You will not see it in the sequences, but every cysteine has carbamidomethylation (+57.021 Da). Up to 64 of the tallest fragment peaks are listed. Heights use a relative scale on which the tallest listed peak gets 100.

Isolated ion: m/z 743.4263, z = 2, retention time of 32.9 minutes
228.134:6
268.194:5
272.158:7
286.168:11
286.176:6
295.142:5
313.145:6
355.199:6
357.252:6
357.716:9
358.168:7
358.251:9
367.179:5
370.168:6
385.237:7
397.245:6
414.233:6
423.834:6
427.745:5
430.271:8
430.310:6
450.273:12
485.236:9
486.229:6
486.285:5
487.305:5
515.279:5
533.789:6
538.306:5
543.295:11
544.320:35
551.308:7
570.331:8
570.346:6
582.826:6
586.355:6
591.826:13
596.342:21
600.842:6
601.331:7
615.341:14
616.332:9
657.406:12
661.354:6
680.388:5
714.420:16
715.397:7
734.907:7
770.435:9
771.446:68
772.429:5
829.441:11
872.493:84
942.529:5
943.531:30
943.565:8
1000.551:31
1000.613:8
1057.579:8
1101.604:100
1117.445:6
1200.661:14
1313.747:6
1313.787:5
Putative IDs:
#1 TALVTGATGGIGGAIAR	0.99
Elemental formula: C63H112N20O21 | Theoretical neutral mass: 1484.8311 Da | Precursor error: +4.7 ppm | Matched intensity: 68% | Protein: 3-oxoacyl-[acyl-carrier-protein] reductase (CCNA_01747, A0A0H3C8Q3) | Protein positions: 8-24 | Residues whose order the peaks leave open: T1-A2, A14-R17
Ion assignments:
| m/z | ion |
|---|---|
| 228.134 | internal GGI |
| 286.176 | b3 |
| 357.252 | a4 |
| 357.716 | y8^2 |
| 385.237 | b4 |
| 427.745 | y10-H2O^2 |
| 430.271 | y4 |
| 486.285 | b5 |
| 487.305 | y5 |
| 544.320 | y6 |
| 551.308 | y13^2 |
| 591.826 | y14-H2O^2 |
| 596.342 | b7-H2O |
| 600.842 | y14^2 |
| 657.406 | y7 |
| 714.420 | y8 |
| 715.397 | b8 |
| 734.907 | p-NH3^2 |
| 771.446 | y9 |
| 772.429 | b9 |
| 829.441 | b10 |
| 872.493 | y10 |
| 942.529 | b11 |
| 943.531 | y11 |
| 1000.551 | y12 |
| 1101.604 | y13 |
| 1200.661 | y14 |
| 1313.747 | y15 |

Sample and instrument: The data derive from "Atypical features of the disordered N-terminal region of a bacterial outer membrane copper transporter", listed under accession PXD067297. Sample origin: Caulobacter vibrioides NA1000. Recorded for this sample: strain: NA1000; medium: PYE. Digestion protease: trypsin. Instrument: timsTOF Pro.